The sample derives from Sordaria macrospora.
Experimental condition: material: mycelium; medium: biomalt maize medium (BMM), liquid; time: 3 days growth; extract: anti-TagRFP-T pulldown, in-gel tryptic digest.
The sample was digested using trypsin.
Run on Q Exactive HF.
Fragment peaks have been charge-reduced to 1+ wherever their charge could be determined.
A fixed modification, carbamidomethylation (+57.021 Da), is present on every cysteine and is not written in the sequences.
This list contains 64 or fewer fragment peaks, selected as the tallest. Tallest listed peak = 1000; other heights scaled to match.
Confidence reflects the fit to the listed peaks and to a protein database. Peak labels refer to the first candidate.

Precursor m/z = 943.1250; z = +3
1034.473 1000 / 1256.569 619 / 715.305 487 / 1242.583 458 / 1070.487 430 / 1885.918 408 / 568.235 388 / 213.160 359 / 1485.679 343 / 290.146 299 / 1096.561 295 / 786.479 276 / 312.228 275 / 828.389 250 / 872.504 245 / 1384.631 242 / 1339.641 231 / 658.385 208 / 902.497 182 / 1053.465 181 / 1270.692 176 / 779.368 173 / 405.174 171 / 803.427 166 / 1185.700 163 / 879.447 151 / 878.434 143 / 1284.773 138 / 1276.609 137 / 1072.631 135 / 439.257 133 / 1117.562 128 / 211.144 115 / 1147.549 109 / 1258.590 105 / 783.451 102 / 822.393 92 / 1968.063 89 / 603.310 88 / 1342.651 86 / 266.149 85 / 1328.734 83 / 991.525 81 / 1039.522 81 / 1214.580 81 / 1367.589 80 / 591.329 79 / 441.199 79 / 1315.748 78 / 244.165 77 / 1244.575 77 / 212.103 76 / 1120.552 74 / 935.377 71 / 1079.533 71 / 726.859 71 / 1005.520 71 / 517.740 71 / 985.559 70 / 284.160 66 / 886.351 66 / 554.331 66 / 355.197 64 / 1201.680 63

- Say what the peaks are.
  213.160 b2; 290.146 y2; 312.228 b3; 405.174 y3; 568.235 y4; 715.305 y5; 828.389 y6; 1053.465 y8-NH3; 1070.487 y8; 1079.533 b10-NH3; 1096.561 b10; 1256.569 y9; 1342.651 b12; 1367.589 y10-NH3; 1384.631 y10; 1485.679 y11; 1885.918 b16

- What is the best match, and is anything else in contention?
  VIVLNNEEQGM[Oxidation]VTQWQNLFYDDR
Est. probability: 90%

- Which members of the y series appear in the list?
  y2, y3, y4, y5, y6, y8, y9, y10 and y11.

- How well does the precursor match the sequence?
  The calculated value is m/z 943.1167, and the resulting error is +8.8 ppm.